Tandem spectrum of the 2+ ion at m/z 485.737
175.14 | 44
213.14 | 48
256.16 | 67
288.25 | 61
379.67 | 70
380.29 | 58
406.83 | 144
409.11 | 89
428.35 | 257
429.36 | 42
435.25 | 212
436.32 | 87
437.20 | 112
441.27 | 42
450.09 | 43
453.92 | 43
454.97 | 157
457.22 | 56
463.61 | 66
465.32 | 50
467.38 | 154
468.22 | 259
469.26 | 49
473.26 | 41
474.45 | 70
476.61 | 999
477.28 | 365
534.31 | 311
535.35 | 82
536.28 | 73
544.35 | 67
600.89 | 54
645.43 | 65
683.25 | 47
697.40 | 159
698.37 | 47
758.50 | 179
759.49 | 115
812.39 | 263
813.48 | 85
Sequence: GTDYVM[Oxidation]LR, confident
Modified residues: oxidation on M6 | Chemical formula: C41H67N11O14S | Bond coverage: 7 of 7 | Source protein: Glutamate 2,3-aminomutase (eam, Q185C5) | Residues: 388-395 | Observed mass: 969.459 Da
Identified fragments:
  175.14 y(1)
  256.16 b(3)-H2O
  288.25 y(2)
  406.83 y(6) 2+
  435.25 y(3)
  436.32 y(3) 13C
  437.20 b(4)
  457.22 y(7) 2+
  476.61 precursor-H2O 2+
  534.31 y(4)
  535.35 y(4) 13C
  536.28 b(5)
  683.25 b(6)
  697.40 y(5)
  698.37 y(5) 13C
  812.39 y(6)
  813.48 y(6) 13C

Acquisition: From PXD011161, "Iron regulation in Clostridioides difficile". Sample from Clostridioides difficile 050-P50-2011. The study examines how Clostridioides difficile adapts to iron limitation and what role the ferric uptake regulator Fur plays, using transcriptomics, proteomics and metabolomics. Wild type and a fur mutant were grown in minimal medium with low (0.2 µM) or high (15 µM) iron and harvested in exponential phase. Sample conditions: material: cells (cytoplasmic proteome); genotype: wild type; treatment: low iron; dose: 0.2 µM iron; time: exponential growth phase; medium: Clostridium difficile minimal medium (CDMM). Peptides were produced with trypsin as the protease. MS/MS on LTQ Orbitrap Elite, fragmentation by CID. The fragment scans are low resolution (about ±0.5 m/z).